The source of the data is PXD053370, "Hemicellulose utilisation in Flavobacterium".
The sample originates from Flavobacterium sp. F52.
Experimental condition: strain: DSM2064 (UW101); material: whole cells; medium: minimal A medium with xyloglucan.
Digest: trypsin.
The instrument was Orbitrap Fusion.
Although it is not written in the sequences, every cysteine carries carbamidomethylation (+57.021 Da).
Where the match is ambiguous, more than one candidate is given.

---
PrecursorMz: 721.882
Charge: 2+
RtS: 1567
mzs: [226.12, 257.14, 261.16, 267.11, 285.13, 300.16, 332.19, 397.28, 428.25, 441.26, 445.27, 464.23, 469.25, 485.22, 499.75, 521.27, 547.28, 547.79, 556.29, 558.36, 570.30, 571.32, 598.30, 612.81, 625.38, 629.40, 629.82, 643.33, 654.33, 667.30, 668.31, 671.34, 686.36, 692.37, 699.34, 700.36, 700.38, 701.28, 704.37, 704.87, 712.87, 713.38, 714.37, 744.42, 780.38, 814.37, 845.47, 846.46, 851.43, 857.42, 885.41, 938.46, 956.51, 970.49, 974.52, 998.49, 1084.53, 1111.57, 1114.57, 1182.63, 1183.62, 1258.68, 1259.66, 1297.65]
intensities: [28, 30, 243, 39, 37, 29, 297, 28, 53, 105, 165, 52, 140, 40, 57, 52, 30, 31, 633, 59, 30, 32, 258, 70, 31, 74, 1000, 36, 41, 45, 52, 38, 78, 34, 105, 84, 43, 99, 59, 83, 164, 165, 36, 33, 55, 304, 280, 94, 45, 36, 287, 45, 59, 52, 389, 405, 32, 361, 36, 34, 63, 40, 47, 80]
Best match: AIFHETDALIANK (almost certain)
Formula: C65H103N17O20
Bonds covered: 11 of 12
Precursor neutral mass: 1441.749 Da
Order taken from the database: N12-K13
Labelled peaks: 261.16: y2, 445.27: y4, 558.36: y5, 629.40: y6, 744.42: y7, 845.47: y8, 974.52: y9, 629.82: y11(2+), 686.36: y12(2+), 332.19: b3, 469.25: b4, 598.30: b5, 699.34: b6, 814.37: b7, 885.41: b8, 998.49: b9, 499.75: b9(2+), 1111.57: b10, 556.29: b10(2+), 1182.63: b11, 428.25: y4-17, 956.51: y9-18, 547.28: b10-18(2+), 441.26: a4, 570.30: a5, 857.42: a8, 970.49: a9, 712.87: parent-18(2+), 713.38: parent-17(2+), 267.11: internal-HE, 285.13: internal-FH, 547.79: b10-18(2+) isotope